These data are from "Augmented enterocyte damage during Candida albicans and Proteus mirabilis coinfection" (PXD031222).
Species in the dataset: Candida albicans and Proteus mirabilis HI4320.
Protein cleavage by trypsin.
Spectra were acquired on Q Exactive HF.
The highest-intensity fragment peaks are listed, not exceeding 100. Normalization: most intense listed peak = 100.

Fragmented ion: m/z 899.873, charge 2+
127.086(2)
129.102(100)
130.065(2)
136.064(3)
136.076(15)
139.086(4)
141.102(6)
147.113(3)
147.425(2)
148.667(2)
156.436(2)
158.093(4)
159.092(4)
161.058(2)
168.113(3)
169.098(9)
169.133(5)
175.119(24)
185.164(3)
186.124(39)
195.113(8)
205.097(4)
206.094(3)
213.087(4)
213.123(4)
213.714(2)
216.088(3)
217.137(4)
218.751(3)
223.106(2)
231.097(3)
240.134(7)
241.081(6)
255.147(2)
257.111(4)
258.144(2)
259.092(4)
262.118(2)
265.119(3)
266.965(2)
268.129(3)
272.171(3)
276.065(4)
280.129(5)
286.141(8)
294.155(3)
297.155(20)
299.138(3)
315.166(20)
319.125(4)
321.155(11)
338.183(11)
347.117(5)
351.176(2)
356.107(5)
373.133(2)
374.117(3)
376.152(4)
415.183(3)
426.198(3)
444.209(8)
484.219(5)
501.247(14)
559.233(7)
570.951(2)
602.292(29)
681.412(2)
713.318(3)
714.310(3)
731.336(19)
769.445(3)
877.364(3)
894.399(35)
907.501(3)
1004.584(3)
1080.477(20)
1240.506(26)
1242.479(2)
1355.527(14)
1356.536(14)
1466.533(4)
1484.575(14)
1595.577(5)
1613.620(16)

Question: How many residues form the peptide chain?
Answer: Peptide length = 13 residues.

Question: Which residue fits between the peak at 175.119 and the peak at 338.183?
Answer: Measured gap 163.064 versus residue mass 163.063: a match to tyrosine (Y).

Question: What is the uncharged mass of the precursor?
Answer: Result 1797.731 Da; calc: (m/z − 1.00728) × 2.

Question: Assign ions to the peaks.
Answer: immonium Y (136.076), y1-17 (158.093), immonium W (159.092), b2-18 (168.113), b2-17 (169.098), y1 (175.119), b2 (186.124), int(ET-18) (213.087), int(ET) (231.097), int(KE-18) (240.134), int(EE-18) (241.081), int(KE) (258.144), int(EE) (259.092), int(TY) (265.119), int(DC(cam)) (276.065), b3-18 (297.155), b3 (315.166), int(C(cam)W-28) (319.125), y2-17 (321.155), y2 (338.183), int(C(cam)W) (347.117), int(EED-18) (356.107), int(EED) (374.117), b4-18 (426.198), b4 (444.209), y3-17 (484.219), y3 (501.247), b5 (559.233), y4 (602.292), y5-18 (713.318), y5-17 (714.310), y5 (731.336), y6-17 (877.364), y6 (894.399), y7 (1080.477), y8 (1240.506), y9 (1355.527), y9 13C (1356.536), y10 (1484.575), y11 (1613.620)

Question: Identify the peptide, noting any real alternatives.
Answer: GKEEDC(cam)WYETYYR, probability 99%

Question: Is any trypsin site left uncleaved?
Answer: 1, on the C-terminal side of K2.